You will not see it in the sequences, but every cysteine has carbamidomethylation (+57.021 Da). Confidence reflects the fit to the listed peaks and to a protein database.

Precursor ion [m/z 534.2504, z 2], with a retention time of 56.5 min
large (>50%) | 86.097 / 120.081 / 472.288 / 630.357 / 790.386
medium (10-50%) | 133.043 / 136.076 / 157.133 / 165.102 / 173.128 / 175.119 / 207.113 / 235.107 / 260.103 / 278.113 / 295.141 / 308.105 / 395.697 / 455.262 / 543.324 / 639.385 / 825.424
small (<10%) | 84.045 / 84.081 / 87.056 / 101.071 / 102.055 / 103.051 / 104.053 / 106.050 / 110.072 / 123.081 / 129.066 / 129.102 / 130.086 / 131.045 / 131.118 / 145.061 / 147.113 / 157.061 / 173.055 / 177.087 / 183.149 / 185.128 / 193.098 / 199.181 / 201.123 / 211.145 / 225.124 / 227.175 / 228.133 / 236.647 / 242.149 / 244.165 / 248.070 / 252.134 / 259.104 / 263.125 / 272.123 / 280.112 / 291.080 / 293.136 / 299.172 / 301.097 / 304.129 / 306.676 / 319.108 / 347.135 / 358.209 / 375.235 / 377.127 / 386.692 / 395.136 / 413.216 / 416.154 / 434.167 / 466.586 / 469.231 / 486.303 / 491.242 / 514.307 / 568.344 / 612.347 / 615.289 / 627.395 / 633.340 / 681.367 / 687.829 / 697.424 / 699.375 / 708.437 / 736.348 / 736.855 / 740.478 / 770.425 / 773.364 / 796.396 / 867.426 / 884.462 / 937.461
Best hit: (carb)-SFCSAPSLR
How sure: very strong
Mods: carbamylation on the N-terminus
Calculated monoisotopic mass: 1066.4866 Da
Precursor error: -0.3 ppm
Bonds covered: 7 of 8
From protein: Zinc finger protein 687 (ZNF687, Q8N1G0)
Position in protein: 1001-1009
Neutral mass: 1066.486 Da
Stretches of unproven order: S7-L8
Assignments: 175.119: y1, 375.235: y3, 472.288: y4, 236.647: y4^2, 543.324: y5, 630.357: y6, 790.386: y7, 395.697: y7^2, 937.461: y8, 469.231: y8^2, 131.045: b1, 278.113: b2, 358.209: y3-NH3, 455.262: y4-NH3, 228.133: y4-NH3^2, 612.347: y6-H2O, 306.676: y6-H2O^2, 773.364: y7-NH3, 386.692: y7-H2O^2, 260.103: b2-H2O, 103.051: a1, 173.128: internal-SL-CO, 201.123: internal-SL, 248.070: internal-CS, 280.112: internal-FC-CO, 301.097: internal-CSA-H2O, 308.105: internal-FC, 319.108: internal-CSA, 377.127: internal-FCS-H2O, 395.136: internal-FCS, 86.097: immonium L/I, 120.081: immonium F, 133.043: immonium C(cam)

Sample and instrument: This sample is of Homo sapiens origin. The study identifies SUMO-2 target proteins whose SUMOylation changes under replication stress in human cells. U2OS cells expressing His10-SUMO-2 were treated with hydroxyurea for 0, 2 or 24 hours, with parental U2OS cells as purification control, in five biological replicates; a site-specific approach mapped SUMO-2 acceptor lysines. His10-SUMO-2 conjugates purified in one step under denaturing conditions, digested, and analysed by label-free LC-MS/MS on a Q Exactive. Sample conditions: strain: U2OS; treatment: hydroxyurea; time: 24 h; extract: His10-SUMO-2 conjugate purification (denaturing). Enzymatic digestion was performed using trypsin. Fragmentation by HCD.